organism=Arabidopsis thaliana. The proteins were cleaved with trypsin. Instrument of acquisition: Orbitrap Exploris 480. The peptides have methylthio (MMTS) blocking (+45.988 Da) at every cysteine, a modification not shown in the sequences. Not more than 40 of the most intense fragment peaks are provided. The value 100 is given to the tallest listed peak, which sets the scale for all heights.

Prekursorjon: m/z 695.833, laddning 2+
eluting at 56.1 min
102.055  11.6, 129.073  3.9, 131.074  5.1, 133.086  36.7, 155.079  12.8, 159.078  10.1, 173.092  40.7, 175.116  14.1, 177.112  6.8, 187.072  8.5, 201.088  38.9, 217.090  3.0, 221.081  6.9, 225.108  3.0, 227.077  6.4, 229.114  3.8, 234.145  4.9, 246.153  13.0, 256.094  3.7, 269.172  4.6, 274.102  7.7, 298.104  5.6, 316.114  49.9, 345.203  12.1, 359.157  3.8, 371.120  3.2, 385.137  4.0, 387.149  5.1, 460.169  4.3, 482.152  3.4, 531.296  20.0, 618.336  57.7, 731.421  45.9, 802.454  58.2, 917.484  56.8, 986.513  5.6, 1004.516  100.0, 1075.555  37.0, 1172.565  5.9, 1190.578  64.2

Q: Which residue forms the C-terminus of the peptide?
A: Arginine, R.

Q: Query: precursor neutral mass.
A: (m/z − 1.00728) × 2 = 1389.651 Da.

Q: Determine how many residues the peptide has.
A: A total of 13 residues.

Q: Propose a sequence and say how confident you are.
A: AEDASDALSWVAR (confidence 99%)

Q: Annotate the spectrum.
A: 102.055 Imm-E; 159.078 int(AS); 173.092 a2; 175.116 y1; 187.072 int(DA); 201.088 b2; 246.153 y2; 256.094 int(DAS-H2O); 274.102 int(DAS); 298.104 b3-H2O; 316.114 b3; 359.157 a4; 387.149 b4; 531.296 y4; 618.336 y5; 731.421 y6; 802.454 y7; 917.484 y8; 986.513 y9-H2O; 1004.516 y9; 1075.555 y10; 1172.565 y11-H2O; 1190.578 y11